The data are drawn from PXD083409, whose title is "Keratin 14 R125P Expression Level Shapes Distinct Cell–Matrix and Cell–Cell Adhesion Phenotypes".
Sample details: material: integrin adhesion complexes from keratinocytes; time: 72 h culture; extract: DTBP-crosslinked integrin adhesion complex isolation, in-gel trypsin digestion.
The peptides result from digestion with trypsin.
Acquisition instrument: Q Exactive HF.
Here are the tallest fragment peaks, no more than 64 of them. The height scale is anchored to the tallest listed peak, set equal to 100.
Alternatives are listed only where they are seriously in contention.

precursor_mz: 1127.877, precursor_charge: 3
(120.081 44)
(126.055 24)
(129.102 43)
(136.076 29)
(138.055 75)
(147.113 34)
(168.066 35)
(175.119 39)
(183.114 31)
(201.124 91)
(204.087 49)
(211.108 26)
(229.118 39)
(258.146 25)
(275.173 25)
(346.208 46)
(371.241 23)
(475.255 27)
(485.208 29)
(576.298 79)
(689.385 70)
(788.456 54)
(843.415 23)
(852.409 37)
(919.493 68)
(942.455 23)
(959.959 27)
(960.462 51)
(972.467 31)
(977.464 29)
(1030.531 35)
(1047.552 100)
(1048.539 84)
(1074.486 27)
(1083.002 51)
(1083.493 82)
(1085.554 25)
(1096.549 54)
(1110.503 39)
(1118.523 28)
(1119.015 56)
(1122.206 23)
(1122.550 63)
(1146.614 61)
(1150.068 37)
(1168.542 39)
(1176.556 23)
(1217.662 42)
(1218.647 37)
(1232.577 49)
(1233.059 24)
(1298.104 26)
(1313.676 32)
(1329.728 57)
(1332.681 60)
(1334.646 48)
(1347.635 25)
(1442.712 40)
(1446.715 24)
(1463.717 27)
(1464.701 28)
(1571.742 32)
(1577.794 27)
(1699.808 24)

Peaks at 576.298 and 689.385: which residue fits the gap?
Taking the difference yields 113.087, in agreement with leucine or isoleucine (L/I), residue mass 113.084.

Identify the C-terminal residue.
Lysine, i.e. K.

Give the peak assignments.
147.113: y1 +K, 275.173: y2 +Q, 346.208: y3 +A, 475.255: y4 +E, 576.298: y5 +T, 689.385: y6 +I, 788.456: y7 +V, 919.493: y8 +M, 1047.552: y9 +Q, 1146.614: y10 +V, 1217.662: y11 +A, 1332.681: y12 +D, 1463.717: y13 +M, 1577.794: y14 +N, 229.118: b2 +EV, 942.455: b8, 852.409: b14(2+), 959.959: b16(2+) +TN, 1083.002: b18(2+) +MD, 1118.523: b19(2+) +A, 129.102: y1-H2O, 258.146: y2-NH3, 1030.531: y9-NH3, 1446.715: y13-NH3, 1083.493: y19-NH3(2+), 211.108: b2-H2O, 1571.742: b13-NH3, 843.415: b14-H2O(2+), 1074.486: b18-NH3(2+), 201.124: a2, 1122.206: precursor-NH3(3+), 120.081: imm F, 960.462: b16(2+) iso1, 1119.015: b19(2+) iso1, 1122.550: precursor-NH3(3+) iso1

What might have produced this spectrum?
EVEGELERKELEFDTNMDAVQMVITEAQK
P(correct): 0.99
Alternative assignments: nothing close

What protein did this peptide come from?
Laminin subunit gamma-2 (LAMC2, Q13753), residues 1055 to 1083.

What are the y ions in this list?
y1, y2, y3, y4, y5, y6, y7, y8, y9, y10, y11, y12, y13 and y14.

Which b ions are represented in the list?
b2, b8, b14, b16, b18 and b19.

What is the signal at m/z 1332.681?
Ion: y12. m/z: 1332.681. Corresponds to the last 12 residues (DAVQMVITEAQK), charge 1+.